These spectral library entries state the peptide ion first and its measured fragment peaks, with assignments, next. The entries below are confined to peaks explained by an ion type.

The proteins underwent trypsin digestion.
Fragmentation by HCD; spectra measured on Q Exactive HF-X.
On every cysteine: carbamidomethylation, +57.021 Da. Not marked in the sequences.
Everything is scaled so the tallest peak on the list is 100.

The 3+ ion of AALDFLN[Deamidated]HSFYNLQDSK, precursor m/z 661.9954
(115.088; 100) [a2]
(143.083; 89) [b2]
(120.083; 81) [imm(F)]
(234.148; 67) [y2]
(1101.534; 63) [y9]
(864.908; 58) [y14++]
(677.316; 55) [y11++]
(229.121; 43) [LD internal]
(807.394; 40) [y13++]
(733.860; 34) [y12++]
(376.191; 33) [LDF internal]
(668.310; 31) [y11-H2O++]
(129.104; 29) [y1-H2O]
(147.115; 27) [y1]
(1353.624; 27) [y11]
(349.177; 26) [y3]
(263.106; 26) [DF internal]
(619.802; 25) [y10++]
(855.902; 25) [y14-H2O++]
(704.371; 25) [y6]
(136.078; 24) [imm(Y)]
(921.453; 24) [y15++]
(867.429; 23) [y7]
(201.126; 23) [LD-CO internal]
(225.102; 22) [HS internal]
(1014.500; 21) [y8]
(235.111; 21) [SF internal]
(371.197; 20) [b4]
(477.234; 20) [y4]
(724.855; 19) [y12-H2O++]
(300.159; 18) [ALD internal]
(256.171; 17) [b3]
(590.324; 15) [y5]
(101.072; 13) [imm(Q)]
(798.387; 13) [y13-H2O++]
Confidence: confident, 99%